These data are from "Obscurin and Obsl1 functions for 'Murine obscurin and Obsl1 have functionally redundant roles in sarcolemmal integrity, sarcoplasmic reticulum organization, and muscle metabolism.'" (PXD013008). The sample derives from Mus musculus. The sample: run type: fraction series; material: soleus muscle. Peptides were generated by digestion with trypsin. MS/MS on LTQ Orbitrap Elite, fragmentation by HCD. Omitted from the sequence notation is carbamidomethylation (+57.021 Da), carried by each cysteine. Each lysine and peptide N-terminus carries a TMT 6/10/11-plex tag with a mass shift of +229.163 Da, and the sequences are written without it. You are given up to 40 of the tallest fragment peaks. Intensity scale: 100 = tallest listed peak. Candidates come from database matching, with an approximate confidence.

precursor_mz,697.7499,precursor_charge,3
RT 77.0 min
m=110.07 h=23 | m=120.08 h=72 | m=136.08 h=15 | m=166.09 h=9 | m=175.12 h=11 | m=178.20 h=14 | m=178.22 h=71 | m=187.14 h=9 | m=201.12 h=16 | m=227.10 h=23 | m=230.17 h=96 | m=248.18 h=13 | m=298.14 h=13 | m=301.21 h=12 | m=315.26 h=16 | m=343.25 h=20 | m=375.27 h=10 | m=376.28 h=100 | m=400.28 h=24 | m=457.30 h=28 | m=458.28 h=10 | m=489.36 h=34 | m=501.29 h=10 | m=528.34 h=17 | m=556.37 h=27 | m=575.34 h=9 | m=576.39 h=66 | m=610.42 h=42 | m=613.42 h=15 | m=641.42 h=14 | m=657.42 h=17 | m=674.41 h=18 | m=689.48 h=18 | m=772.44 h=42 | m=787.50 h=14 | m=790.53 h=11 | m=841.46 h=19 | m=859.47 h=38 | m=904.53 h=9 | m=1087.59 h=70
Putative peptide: INVTDSLDLTTLSIK
Posterior probability: 0.99
Mods: only the fixed ones; Molecular formula: C87[13C]8H165N19[15N]2O30; Intensity explained: 56%; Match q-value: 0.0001; Neutral mass: 2090.228 Da
Peak assignments: 376.28 is y1; 230.17 is cleaved tag; 1087.59 is b8; 576.39 is y3; 772.44 is b5; 859.47 is b6; 489.36 is y2; 457.30 is b2; 556.37 is b3; 343.25 is b1; 841.46 is b6-H2O; 689.48 is y4; 657.42 is b4; 315.26 is a1; 201.12 is internal VT; 790.53 is y5